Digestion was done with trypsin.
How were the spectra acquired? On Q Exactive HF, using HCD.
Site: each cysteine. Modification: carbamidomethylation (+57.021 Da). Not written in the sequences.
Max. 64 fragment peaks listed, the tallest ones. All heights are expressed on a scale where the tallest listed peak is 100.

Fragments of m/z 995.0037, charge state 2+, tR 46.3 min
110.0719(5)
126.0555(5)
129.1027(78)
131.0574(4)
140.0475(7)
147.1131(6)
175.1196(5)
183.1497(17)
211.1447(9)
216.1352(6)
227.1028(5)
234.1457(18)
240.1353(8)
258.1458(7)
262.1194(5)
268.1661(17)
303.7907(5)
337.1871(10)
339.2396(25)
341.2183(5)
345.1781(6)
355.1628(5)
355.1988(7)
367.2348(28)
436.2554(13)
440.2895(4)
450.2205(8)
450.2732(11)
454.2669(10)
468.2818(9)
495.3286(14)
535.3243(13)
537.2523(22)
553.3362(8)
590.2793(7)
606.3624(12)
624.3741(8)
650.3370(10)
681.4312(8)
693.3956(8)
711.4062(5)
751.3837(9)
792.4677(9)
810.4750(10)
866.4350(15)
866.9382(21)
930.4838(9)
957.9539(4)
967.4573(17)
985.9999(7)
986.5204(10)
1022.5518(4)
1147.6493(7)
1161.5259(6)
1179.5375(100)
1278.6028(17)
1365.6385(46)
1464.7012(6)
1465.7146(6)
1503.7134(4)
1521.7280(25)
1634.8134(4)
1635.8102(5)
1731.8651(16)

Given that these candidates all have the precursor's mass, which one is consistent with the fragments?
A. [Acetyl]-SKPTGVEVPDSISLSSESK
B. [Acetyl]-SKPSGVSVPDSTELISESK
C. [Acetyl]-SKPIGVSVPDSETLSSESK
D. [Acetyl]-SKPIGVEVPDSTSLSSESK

Option C: [Acetyl]-SKPIGVSVPDSETLSSESK. b and y ions with a match: 11 for A, 9 for B, 25 for C and 16 for D.

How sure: 0.99
Interpreted peaks:
* 147.11 = y1
* 234.15 = y2
* 450.22 = y4
* 537.25 = y5
* 650.34 = y6
* 751.38 = y7
* 967.46 = y9
* 1179.54 = y11
* 590.28 = y11++
* 1278.60 = y12
* 1365.64 = y13
* 1464.70 = y14
* 1521.73 = y15
* 1634.81 = y16
* 1731.87 = y17
* 866.44 = y17++
* 930.48 = y18++
* 258.15 = b2
* 355.20 = b3
* 468.28 = b4
* 624.37 = b6
* 711.41 = b7
* 810.48 = b8
* 454.27 = b9++
* 1022.55 = b10
* 129.10 = y1-H2O
* 216.14 = y2-H2O
* 345.18 = y3-H2O
* 1161.53 = y11-H2O
* 1503.71 = y15-H2O
* 240.14 = b2-H2O
* 337.19 = b3-H2O
* 450.27 = b4-H2O
* 606.36 = b6-H2O
* 693.40 = b7-H2O
* 792.47 = b8-H2O
* 440.29 = a4
* 986.00 = precursor-H2O++
* 183.15 = int(PI-CO)
* 211.14 = int(PI)
* 268.17 = int(PIG)
* 339.24 = int(KPI)
* 367.23 = int(PIGV)
* 553.34 = int(PIGVSV)
* 866.94 = y17++ isotope
* 1465.71 = y14 isotope
* 1635.81 = y16 isotope